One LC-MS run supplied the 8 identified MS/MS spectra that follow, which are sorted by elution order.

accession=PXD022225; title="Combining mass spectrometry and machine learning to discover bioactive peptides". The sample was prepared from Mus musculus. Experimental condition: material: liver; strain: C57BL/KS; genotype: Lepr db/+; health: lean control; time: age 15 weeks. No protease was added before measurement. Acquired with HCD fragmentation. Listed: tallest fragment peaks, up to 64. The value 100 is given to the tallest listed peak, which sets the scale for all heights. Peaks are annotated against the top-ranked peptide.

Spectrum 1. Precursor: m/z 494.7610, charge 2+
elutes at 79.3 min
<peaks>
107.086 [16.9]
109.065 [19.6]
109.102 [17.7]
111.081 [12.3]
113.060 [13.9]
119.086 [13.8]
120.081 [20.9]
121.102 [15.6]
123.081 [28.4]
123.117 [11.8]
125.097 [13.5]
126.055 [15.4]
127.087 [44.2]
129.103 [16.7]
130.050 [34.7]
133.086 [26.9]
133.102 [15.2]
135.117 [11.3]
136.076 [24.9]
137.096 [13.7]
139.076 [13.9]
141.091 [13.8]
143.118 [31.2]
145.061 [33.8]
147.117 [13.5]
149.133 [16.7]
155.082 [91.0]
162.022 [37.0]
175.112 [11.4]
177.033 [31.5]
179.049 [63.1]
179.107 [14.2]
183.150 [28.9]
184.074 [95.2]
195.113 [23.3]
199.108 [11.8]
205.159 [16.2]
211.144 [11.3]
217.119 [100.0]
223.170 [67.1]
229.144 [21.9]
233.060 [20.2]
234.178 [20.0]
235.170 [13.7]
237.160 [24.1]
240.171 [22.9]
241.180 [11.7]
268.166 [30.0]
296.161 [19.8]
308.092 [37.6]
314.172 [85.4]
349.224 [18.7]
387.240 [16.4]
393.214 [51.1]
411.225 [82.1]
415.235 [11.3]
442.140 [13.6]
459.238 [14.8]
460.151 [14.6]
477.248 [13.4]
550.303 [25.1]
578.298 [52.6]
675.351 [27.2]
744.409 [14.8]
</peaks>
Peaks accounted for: 217.119 (y2 +PT), 314.172 (y3 +P), 411.225 (y4 +P), 155.082 (b2 +GP), 268.166 (b3 +I), 415.235 (b4 +F), 578.298 (b5 +Y), 675.351 (b6 +P), 199.108 (y2-H2O), 296.161 (y3-H2O), 393.214 (y4-H2O), 127.087 (a2), 240.171 (a3), 387.240 (a4), 550.303 (a5), 120.081 (immonium F), 136.076 (immonium Y)
First choice: GPIFYPPPT - firm
Modified residues: none
Explained intensity: 40%
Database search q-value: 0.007

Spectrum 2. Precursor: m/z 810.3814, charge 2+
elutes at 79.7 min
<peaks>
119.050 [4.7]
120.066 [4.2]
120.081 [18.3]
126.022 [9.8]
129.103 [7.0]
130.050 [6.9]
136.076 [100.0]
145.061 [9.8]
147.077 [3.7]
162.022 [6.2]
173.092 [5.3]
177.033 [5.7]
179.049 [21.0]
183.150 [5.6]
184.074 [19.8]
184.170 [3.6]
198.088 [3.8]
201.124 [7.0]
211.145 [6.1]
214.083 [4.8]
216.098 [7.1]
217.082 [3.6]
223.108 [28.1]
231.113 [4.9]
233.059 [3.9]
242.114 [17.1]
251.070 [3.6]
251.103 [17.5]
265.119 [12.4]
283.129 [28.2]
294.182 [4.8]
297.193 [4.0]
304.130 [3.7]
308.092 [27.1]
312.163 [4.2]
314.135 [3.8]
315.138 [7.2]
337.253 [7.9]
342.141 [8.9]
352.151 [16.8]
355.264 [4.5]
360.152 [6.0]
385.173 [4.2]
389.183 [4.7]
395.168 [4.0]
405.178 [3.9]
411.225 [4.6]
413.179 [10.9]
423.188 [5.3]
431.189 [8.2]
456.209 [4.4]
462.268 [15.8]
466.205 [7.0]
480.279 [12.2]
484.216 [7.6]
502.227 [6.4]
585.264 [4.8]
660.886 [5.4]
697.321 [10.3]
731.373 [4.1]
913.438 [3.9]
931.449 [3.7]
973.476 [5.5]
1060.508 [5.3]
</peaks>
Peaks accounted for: 120.066 (y1 +T), 283.129 (y2 +Y), 145.061 (b2 +GS), 360.152 (b5 +SGA), 431.189 (b6 +A), 502.227 (b7 +A), 931.449 (b11), 265.119 (y2-H2O), 352.151 (y3-H2O), 423.188 (y4-H2O), 214.083 (b3-H2O), 342.141 (b5-H2O), 413.179 (b6-H2O), 484.216 (b7-H2O), 585.264 (b8-H2O), 913.438 (b11-H2O), 1060.508 (b12-H2O), 173.092 (AT internal), 198.088 (QS-H2O internal), 201.124 (SL internal), 216.098 (QS internal), 223.108 (SY-CO internal), 251.103 (SY internal), 120.081 (immonium F), 136.076 (immonium Y)
First choice: GSSGAAATQSLFTASYT - good
Modified residues: none
Explained intensity: 54%
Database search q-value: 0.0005

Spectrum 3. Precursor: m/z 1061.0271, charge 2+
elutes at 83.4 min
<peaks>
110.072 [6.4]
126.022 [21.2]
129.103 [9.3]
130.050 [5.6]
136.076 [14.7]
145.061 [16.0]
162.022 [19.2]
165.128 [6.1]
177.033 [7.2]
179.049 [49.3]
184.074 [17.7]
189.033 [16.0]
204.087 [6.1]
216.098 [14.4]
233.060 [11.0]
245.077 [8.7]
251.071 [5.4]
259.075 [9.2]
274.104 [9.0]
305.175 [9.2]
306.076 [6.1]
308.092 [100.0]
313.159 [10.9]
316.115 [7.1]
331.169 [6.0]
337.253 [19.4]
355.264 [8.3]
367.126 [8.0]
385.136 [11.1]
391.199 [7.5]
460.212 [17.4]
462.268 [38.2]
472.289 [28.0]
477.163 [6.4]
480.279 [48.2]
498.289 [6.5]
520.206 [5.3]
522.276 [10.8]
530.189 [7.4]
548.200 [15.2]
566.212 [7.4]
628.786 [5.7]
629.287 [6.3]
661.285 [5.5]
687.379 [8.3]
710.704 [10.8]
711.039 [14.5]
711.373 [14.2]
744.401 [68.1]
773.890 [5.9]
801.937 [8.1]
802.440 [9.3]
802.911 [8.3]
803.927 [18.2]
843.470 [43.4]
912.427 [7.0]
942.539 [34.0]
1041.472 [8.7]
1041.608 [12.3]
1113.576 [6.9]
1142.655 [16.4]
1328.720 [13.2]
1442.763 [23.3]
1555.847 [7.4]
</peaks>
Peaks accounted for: 472.289 (y4), 687.379 (y7 +GGT), 744.401 (y8 +G), 843.470 (y9 +V), 942.539 (y10 +V), 1041.608 (y11 +V), 1142.655 (y12 +T), 1328.720 (y14 +GE), 1442.763 (y15 +N), 1555.847 (y16 +I), 245.077 (b2 +ED), 316.115 (b3 +A), 566.212 (b5 +SY), 385.136 (b4-H2O), 548.200 (b5-H2O), 661.285 (b6-H2O), 216.098 (GGT internal), 274.104 (DAS internal), 391.199 (YIN internal), 136.076 (immonium Y)
First choice: EDASYINGETVVVGGGTPSRL - firm
Modified residues: none
Explained intensity: 36%
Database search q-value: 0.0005

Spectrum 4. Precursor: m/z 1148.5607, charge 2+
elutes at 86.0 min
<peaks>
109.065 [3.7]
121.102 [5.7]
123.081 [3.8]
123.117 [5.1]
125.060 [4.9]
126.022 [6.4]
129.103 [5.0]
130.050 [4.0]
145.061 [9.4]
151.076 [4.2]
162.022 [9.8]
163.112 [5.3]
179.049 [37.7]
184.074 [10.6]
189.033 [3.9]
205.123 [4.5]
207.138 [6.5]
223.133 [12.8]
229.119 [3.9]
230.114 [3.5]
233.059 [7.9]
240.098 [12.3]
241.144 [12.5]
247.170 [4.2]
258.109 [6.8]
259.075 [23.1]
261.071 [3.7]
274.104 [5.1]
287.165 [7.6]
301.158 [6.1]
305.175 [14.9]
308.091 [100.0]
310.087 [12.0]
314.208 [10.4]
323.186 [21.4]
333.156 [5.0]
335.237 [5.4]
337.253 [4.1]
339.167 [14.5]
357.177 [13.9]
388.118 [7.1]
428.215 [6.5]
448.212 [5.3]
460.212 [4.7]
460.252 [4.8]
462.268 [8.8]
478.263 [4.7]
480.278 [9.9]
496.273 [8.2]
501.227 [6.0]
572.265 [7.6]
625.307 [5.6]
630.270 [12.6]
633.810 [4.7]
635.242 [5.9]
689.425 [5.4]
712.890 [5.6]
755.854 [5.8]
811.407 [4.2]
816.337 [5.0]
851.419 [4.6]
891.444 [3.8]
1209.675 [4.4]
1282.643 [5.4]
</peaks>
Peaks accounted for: 811.407 (y8), 1282.643 (y12), 258.109 (b3 +[+42.0106]-AGS), 357.177 (b4 +V), 428.215 (b5 +A), 630.270 (b7 +DS), 816.337 (b9 +DA), 240.098 (b3-H2O), 339.167 (b4-H2O), 230.114 (a3)
First choice: [+42.0106]-AGSVADSDAVVKLDDGHLNNSLG - good
Modified residues: acetylation on the N-terminus
Explained intensity: 14%
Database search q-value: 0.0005

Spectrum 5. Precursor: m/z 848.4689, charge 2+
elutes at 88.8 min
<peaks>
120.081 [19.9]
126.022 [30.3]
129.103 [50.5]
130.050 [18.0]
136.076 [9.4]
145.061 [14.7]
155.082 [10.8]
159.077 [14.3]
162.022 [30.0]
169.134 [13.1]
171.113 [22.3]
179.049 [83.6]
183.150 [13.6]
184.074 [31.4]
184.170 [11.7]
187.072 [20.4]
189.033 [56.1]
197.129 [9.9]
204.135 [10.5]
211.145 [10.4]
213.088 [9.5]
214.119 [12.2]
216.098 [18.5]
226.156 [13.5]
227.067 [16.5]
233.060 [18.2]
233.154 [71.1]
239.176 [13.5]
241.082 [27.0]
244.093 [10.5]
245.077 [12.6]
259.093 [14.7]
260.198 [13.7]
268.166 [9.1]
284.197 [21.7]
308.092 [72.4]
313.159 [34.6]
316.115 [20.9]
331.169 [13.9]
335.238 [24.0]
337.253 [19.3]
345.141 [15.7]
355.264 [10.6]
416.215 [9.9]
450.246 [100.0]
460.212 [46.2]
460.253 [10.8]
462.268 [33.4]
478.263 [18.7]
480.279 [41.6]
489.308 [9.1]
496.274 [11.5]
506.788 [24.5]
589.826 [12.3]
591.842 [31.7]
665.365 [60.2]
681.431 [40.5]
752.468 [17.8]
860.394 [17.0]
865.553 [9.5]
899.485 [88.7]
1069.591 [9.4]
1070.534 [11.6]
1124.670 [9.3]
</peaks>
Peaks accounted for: 681.431 (y7), 752.468 (y8 +A), 865.553 (y9 +L), 1124.670 (y12 +TSA), 159.077 (b2 +TG), 216.098 (b3 +G), 345.141 (b4 +E), 171.113 (y2-H2O), 268.166 (y3-H2O)
First choice: TGGEVGATSALAPKIGPLG - good
Modified residues: none
Explained intensity: 10%
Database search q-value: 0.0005

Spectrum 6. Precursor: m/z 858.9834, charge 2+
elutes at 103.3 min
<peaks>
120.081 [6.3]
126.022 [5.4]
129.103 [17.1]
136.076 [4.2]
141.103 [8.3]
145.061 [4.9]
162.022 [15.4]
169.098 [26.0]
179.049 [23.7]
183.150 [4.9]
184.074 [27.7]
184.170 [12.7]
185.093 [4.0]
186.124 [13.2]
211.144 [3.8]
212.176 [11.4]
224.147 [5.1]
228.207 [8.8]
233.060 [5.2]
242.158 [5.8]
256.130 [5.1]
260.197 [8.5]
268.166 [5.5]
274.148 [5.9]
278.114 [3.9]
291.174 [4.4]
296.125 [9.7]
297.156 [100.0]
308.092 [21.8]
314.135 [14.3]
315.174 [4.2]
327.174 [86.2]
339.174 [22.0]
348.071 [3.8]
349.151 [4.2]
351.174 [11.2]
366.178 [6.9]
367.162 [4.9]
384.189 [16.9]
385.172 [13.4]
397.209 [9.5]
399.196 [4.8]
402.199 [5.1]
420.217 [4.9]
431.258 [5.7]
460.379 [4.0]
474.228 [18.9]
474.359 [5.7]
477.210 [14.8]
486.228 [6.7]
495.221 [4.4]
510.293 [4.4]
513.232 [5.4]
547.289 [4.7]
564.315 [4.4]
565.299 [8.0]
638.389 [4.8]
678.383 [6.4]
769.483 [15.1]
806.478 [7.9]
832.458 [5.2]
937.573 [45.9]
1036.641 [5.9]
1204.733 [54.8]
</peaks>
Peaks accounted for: 260.197 (y2 +KI), 769.483 (y7), 937.573 (y9 +PA), 1036.641 (y10 +V), 1204.733 (y12 +PA), 314.135 (b3 +[+42.0106]-SSP), 385.172 (b4 +A), 513.232 (b5 +Q), 296.125 (b3-H2O), 367.162 (b4-H2O), 495.221 (b5-H2O), 256.130 (SPA internal), 268.166 (PAV internal), 297.156 (PAQ internal), 384.189 (SPAQ internal), 397.209 (PLAD internal), 510.293 (PLADL internal), 564.315 (PAQPAV internal), 565.299 (PAPLAD internal), 638.389 (PLADLK internal)
First choice: [+42.0106]-SSPAQPAVPAPLADLKI - good
Modified residues: acetylation on the N-terminus
Explained intensity: 41%
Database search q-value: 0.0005

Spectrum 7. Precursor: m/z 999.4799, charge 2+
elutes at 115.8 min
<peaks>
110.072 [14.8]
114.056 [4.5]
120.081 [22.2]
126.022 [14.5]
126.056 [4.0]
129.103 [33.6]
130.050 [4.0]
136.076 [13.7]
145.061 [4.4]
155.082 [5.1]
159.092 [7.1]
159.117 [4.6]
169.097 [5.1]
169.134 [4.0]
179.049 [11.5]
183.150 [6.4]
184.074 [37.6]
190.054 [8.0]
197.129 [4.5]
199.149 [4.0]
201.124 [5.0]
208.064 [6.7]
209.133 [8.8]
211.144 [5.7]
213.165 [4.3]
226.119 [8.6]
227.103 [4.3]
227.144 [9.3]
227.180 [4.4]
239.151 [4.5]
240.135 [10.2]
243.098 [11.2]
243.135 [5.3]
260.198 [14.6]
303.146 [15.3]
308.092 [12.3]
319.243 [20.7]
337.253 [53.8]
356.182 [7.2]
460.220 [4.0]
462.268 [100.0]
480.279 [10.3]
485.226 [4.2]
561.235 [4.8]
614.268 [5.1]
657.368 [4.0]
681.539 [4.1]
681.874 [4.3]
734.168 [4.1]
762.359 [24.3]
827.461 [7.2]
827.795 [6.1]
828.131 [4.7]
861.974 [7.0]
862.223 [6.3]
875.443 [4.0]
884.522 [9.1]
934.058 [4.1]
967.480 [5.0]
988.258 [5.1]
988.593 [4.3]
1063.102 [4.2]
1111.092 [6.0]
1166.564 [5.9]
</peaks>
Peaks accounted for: 303.146 (y2 +HF), 762.359 (y6), 875.443 (y7 +L), 1166.564 (y10 +SGF), 190.054 (b1 +[+42.0106]-M[+15.9949]), 561.235 (b4 +QKD), 614.268 (b5-H2O), 967.480 (parent-CH4SO²⁺), 110.072 (immonium H), 120.081 (immonium F)
First choice: [+42.0106]-M[+15.9949]QKDASLSGFLPSFQHF - good
Modified residues: acetylation on the N-terminus and oxidation on M1
Explained intensity: 16%
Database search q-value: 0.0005

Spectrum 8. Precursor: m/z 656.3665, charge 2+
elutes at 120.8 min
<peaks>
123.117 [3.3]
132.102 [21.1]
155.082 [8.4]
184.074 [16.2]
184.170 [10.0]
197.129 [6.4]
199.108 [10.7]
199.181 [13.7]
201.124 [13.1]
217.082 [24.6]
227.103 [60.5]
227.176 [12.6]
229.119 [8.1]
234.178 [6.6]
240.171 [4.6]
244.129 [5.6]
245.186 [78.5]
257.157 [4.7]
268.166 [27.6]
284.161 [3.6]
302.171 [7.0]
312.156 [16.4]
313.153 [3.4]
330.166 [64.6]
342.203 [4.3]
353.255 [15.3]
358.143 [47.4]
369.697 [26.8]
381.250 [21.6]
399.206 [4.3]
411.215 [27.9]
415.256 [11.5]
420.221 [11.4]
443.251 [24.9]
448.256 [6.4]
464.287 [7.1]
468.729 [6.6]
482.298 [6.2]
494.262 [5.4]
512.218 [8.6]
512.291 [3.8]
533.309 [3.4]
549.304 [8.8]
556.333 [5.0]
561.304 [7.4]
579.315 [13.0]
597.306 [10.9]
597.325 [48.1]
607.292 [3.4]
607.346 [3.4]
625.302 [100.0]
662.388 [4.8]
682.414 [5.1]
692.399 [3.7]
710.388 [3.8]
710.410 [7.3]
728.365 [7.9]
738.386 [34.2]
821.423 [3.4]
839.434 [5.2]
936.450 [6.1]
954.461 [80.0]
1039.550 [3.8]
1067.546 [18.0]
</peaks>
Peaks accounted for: 132.102 (y1 +L), 245.186 (y2 +L), 227.103 (b2 +PE), 358.143 (b3 +M), 512.218 (b5 +PG), 625.302 (b6 +L), 738.386 (b7 +I), 839.434 (b8 +T), 954.461 (b9 +D), 1067.546 (b10 +I), 227.176 (y2-H2O), 556.333 (y5-H2O), 607.292 (b6-H2O), 821.423 (b8-H2O), 936.450 (b9-H2O), 199.108 (a2), 597.306 (a6), 710.388 (a7), 1039.550 (a10), 155.082 (PG internal), 201.124 (DI-CO internal), 217.082 (TD internal), 229.119 (DI internal), 268.166 (PGL internal), 312.156 (ITD-H2O internal), 330.166 (ITD internal), 342.203 (DIL internal), 381.250 (PGLI internal), 399.206 (MPGL internal), 443.251 (LITD internal), 482.298 (PGLIT internal), 597.325 (PGLITD internal)
First choice: PEMPGLITDILL - firm
Modified residues: none
Explained intensity: 74%
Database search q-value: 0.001